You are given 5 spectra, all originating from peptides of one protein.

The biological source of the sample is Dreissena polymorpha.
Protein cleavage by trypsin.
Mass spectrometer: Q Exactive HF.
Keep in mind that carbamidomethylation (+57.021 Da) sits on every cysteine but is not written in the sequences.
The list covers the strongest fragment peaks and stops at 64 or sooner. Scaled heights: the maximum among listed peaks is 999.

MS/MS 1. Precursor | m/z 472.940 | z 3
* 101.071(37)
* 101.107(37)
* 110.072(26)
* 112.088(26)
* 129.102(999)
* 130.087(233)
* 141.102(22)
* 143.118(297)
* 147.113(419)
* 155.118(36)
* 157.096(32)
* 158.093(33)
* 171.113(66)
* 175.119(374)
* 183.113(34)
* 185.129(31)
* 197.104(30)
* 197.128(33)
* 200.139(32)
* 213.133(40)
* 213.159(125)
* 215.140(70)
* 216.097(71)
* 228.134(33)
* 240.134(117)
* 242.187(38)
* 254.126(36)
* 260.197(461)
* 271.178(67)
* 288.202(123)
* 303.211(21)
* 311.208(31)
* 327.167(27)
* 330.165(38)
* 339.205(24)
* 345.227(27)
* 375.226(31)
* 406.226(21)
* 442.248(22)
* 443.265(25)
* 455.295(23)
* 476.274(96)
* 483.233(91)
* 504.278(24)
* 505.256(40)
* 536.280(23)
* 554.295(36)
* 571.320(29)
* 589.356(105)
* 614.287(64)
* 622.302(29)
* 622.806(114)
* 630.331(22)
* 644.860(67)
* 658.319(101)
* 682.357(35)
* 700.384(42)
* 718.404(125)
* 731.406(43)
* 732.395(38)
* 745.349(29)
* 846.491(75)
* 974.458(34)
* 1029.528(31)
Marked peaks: 147.113 (y1), 260.197 (y2), 375.226 (y3), 476.274 (y4), 589.356 (y5), 718.404 (y6), 846.491 (y7), 644.860 (y12(2+)), 200.139 (b2), 443.265 (b5), 571.320 (b6), 129.102 (y1-H2O), 130.087 (y1-NH3), 242.187 (y2-H2O), 700.384 (y6-H2O), 183.113 (b2-NH3), 240.134 (b3-NH3), 339.205 (b4-NH3), 213.133 (b5-H2O(2+)), 554.295 (b6-NH3), 406.226 (b8-NH3(2+)), 101.107 (a1), 228.134 (int AGV), 330.165 (int ITD), 101.071 (Imm-Q)
ID: KAGVSQKEITDLK (0.99)

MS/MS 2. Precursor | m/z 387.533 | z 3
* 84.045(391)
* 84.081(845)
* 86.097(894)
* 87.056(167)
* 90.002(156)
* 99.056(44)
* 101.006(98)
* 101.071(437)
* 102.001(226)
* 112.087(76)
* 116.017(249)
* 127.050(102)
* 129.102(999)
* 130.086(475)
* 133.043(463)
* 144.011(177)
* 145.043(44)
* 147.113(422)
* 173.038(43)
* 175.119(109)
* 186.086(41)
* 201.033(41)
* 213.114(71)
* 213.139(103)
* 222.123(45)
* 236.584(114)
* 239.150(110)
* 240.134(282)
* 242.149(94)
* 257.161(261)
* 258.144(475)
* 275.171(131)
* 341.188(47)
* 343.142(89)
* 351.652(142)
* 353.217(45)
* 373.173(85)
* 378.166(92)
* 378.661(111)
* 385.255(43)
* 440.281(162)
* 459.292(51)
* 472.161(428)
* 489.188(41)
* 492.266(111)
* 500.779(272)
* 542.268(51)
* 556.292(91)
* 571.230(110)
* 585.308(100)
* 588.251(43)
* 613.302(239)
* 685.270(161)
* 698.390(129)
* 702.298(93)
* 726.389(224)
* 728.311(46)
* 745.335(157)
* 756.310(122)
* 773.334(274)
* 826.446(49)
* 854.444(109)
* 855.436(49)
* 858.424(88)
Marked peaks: 147.113 (y1), 275.171 (y2), 459.292 (y4), 500.779 (y9(2+)), 489.188 (b4), 588.251 (b5), 702.298 (b6), 351.652 (b6(2+)), 773.334 (b7), 129.102 (y1-H2O), 130.086 (y1-NH3), 257.161 (y2-H2O), 258.144 (y2-NH3), 492.266 (y9-NH3(2+)), 472.161 (b4-NH3), 236.584 (b4-NH3(2+)), 571.230 (b5-NH3), 685.270 (b6-NH3), 343.142 (b6-NH3(2+)), 756.310 (b7-NH3), 378.166 (b7-H2O(2+)), 378.661 (b7-NH3(2+)), 133.043 (a1), 745.335 (a7), 186.086 (int NA), 242.149 (int LQ), 84.045 (Imm-Q-NH3), 84.081 (Imm-K-NH3), 86.097 (Imm-L/I), 87.056 (Imm-N), 101.071 (Imm-Q), 112.087 (Imm-R-NH3)
ID: CGDRVNALQK (0.99)

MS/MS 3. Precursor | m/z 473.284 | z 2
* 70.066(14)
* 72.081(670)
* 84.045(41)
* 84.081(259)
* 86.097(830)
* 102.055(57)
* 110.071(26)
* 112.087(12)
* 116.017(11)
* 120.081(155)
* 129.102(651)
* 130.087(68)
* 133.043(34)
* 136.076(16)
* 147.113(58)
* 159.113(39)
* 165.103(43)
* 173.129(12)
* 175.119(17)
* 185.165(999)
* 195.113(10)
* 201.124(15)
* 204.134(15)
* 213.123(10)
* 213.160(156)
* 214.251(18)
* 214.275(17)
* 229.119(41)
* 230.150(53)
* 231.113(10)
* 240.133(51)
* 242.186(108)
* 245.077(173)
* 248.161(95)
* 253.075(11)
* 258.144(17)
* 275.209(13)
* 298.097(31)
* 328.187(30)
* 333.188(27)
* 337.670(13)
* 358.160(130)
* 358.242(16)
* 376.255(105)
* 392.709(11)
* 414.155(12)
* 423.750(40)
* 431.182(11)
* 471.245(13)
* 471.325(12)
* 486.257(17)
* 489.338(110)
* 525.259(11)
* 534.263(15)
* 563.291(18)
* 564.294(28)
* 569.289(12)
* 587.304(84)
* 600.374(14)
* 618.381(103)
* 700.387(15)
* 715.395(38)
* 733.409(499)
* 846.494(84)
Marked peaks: 147.113 (y1), 248.161 (y2), 376.255 (y3), 489.338 (y4), 618.381 (y5), 733.409 (y6), 846.494 (y7), 423.750 (y7(2+)), 213.160 (b2), 328.187 (b3), 129.102 (y1-H2O), 130.087 (y1-NH3), 230.150 (y2-H2O), 358.242 (y3-H2O), 471.325 (y4-H2O), 600.374 (y5-H2O), 715.395 (y6-H2O), 185.165 (a2), 201.124 (int ID-CO), 229.119 (int ID), 242.186 (int LK), 245.077 (int DE), 358.160 (int IDE), 471.245 (int IDEL), 486.257 (int DELK), 72.081 (Imm-V), 84.045 (Imm-E-H2O), 84.081 (Imm-K-NH3), 86.097 (Imm-L/I), 102.055 (Imm-E)
ID: VIDELKTK (0.99)

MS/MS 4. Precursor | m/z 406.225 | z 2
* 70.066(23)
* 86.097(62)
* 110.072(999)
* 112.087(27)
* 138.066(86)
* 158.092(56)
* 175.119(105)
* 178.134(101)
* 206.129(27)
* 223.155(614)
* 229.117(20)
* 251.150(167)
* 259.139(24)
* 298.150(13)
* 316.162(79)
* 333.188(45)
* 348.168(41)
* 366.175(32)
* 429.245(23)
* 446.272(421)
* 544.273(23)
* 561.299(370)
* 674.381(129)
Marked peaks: 175.119 (y1), 333.188 (y3), 446.272 (y4), 561.299 (y5), 674.381 (y6), 251.150 (b2), 366.175 (b3), 158.092 (y1-NH3), 259.139 (y2-NH3), 316.162 (y3-NH3), 429.245 (y4-NH3), 544.273 (y5-NH3), 348.168 (b3-H2O), 223.155 (a2), 229.117 (int ID), 86.097 (Imm-L/I), 110.072 (Imm-H), 112.087 (Imm-R-NH3)
ID: HIDIGTR (0.99)

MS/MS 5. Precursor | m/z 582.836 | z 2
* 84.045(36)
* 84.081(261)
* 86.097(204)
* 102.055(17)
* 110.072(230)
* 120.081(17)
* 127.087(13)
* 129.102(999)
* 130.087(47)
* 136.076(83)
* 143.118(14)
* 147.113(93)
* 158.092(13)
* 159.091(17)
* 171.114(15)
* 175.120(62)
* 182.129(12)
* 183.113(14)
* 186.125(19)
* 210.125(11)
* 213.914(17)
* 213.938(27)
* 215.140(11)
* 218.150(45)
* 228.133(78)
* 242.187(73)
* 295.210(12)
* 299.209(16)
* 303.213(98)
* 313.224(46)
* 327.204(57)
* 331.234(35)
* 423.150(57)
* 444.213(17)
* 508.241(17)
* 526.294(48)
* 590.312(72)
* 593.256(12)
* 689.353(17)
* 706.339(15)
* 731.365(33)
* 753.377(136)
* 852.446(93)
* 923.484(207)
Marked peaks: 147.113 (y1), 218.150 (y2), 331.234 (y3), 590.312 (y6), 753.377 (y7), 852.446 (y8), 923.484 (y9), 526.294 (y10(2+)), 242.187 (b2), 313.224 (b3), 129.102 (y1-H2O), 130.087 (y1-NH3), 295.210 (b3-H2O), 299.209 (int KAV), 423.150 (int YGSD), 84.081 (Imm-K-NH3), 86.097 (Imm-L/I), 136.076 (Imm-Y)
ID: IKAVYGSDLAK (0.99)

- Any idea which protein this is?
  MIB/HERC2 domain-containing protein (DPMN_077952, A0A9D3YQA5).

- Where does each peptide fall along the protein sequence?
  KAGVSQKEITDLK (87-99), CGDRVNALQK (166-175), VIDELKTK (260-267), IKAVYGSDLAK (302-312), HIDIGTR (313-319).

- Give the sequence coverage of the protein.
  covered=49; length=383 residues; coverage=13%